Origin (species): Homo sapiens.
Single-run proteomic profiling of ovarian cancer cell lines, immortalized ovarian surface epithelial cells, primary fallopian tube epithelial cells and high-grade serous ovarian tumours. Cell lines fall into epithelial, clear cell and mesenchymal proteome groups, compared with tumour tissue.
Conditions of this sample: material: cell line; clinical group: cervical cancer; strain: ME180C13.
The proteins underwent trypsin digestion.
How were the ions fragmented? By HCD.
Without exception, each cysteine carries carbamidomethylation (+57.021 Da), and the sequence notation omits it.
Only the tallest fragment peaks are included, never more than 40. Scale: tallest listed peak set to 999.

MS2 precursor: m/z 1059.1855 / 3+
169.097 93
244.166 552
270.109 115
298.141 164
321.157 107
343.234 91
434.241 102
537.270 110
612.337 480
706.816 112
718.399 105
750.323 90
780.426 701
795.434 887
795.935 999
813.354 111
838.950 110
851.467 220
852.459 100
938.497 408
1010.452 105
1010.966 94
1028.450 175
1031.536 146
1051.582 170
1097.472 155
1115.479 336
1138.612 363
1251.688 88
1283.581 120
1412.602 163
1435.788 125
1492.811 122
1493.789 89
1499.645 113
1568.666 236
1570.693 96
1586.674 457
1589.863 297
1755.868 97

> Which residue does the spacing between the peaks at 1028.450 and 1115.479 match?
Taking the difference yields 87.029, in agreement with serine (S), residue mass 87.032.

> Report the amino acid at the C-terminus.
K, lysine.

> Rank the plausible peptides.
1. PQHTFSDSQSPAESSPGPSLSLSAPAPGDVPK - 0.99

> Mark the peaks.
169.097 is internal-PA | 244.166 is y_2 | 270.109 is internal-PGD | 298.141 is internal-PAE | 343.234 is y_3 | 537.270 is internal-PAPGDV | 612.337 is y_6 | 706.816 is b_13++ | 718.399 is y_15++ | 750.323 is b_14++ | 780.426 is y_8 | 795.434 is y_17++ | 795.935 is y_17++ M+1 | 813.354 is b_7 | 838.950 is y_18++ | 851.467 is y_9 | 938.497 is y_10 | 1010.452 is b_9-H2O | 1010.966 is b_20-NH3++ | 1028.450 is b_9 | 1051.582 is y_11 | 1097.472 is b_10-H2O | 1115.479 is b_10 | 1138.612 is y_12 | 1251.688 is y_13 | 1283.581 is b_12 | 1412.602 is b_13 | 1435.788 is y_15 | 1492.811 is y_16 | 1499.645 is b_14 | 1568.666 is b_15-H2O | 1586.674 is b_15 | 1589.863 is y_17